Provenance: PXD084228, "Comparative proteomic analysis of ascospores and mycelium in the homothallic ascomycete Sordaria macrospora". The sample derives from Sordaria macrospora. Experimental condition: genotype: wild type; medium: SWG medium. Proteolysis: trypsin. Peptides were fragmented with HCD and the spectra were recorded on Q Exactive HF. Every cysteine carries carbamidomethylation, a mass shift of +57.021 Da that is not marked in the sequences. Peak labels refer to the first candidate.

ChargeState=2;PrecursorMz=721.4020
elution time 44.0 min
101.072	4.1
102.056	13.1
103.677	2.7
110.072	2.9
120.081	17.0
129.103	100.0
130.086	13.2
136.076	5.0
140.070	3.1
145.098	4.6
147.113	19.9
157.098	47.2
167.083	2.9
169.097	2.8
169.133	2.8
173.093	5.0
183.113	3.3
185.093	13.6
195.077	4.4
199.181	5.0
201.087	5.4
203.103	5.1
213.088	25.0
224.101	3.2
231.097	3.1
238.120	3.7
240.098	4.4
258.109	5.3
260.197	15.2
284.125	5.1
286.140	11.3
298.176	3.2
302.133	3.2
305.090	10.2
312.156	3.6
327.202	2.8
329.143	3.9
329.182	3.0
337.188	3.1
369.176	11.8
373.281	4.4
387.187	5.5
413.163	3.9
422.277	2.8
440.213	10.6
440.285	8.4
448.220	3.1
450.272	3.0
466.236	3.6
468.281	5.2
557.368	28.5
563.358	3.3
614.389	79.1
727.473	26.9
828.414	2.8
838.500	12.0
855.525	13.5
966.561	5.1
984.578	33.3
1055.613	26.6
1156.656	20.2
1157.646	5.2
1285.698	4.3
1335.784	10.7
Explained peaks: 101.072 Q immonium | 102.056 E immonium | 129.103 a2 | 130.086 y1-NH3 | 145.098 internal TA-CO | 147.113 y1 | 157.098 b2 | 167.083 internal PS-H2O | 173.093 internal TA | 185.093 internal PS | 201.087 internal AE | 203.103 internal ET-CO | 213.088 internal ET-H2O | 231.097 internal ET | 240.098 internal EQ-H2O | 258.109 internal EQ | 260.197 y2 | 284.125 internal ETA-H2O | 286.140 b3 | 298.176 internal PSL | 302.133 internal ETA | 369.176 b4-H2O | 373.281 y3 | 387.187 b4 | 440.213 b5-H2O | 557.368 y5 | 614.389 y6 | 727.473 y7 | 828.414 b8 | 838.500 y8-NH3 | 855.525 y8 | 966.561 y9-H2O | 984.578 y9 | 1055.613 y10 | 1156.656 y11 | 1285.698 y12
Candidate: GVETAEQLGPSLLK, secure, 99%
Calculated monoisotopic mass: 1440.7824 Da; Matched intensity: 82%; Backbone bonds with an ion: 11 of 13; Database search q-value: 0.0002; Organism: Sordaria macrospora; Observed mass: 1440.789 Da